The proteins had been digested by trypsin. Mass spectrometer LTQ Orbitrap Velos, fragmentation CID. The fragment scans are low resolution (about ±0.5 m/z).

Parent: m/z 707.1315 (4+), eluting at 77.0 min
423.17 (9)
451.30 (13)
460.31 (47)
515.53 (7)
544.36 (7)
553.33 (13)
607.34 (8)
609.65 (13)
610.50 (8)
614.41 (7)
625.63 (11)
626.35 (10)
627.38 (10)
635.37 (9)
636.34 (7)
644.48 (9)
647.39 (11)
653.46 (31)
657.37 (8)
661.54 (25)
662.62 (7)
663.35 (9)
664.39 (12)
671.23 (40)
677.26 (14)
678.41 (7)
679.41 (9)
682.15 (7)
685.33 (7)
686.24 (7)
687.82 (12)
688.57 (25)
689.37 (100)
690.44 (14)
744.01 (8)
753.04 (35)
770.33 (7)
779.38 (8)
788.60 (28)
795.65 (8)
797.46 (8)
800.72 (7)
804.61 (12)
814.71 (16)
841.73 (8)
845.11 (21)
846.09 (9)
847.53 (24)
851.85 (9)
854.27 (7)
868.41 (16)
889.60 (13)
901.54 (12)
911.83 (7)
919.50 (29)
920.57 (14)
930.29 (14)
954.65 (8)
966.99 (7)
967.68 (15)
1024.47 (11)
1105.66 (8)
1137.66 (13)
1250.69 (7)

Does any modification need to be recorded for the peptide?
Yes: oxidation on M27.

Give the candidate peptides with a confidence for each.
DGLVEIGLAVGIIAAQSIGEPGTQLTM(ox)R
Probability: 0.99
Other possibilities: n/a

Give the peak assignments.
- y3+, 423.17
- y8++, 460.31
- y10++, 553.33
- b6+, 627.38
- y5-NH3+, 647.39
- y12++, 653.46
- b14++, 661.54
- y5+, 664.39
- y14-H2O++, 744.01
- y14++, 753.04
- b8-H2O+ or y15-H2O++, 779.38
- y15++, 788.60
- b17-H2O++, 795.65
- b8+, 797.46
- b17++, 804.61
- y16++, 845.11
- b9+, 868.41
- b19++, 889.60
- y17++ or y8-H2O+, 901.54
- y8+, 919.50
- y8+ 13C, 920.57
- y18++, 930.29
- b10+, 967.68
- b11+, 1024.47
- y10+, 1105.66
- b12+, 1137.66
- b13+, 1250.69

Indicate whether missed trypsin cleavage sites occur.
None.

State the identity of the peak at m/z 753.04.
m/z 753.04: y14++, the last 14 residues (AQSIGEPGTQLTMR), charge 2+.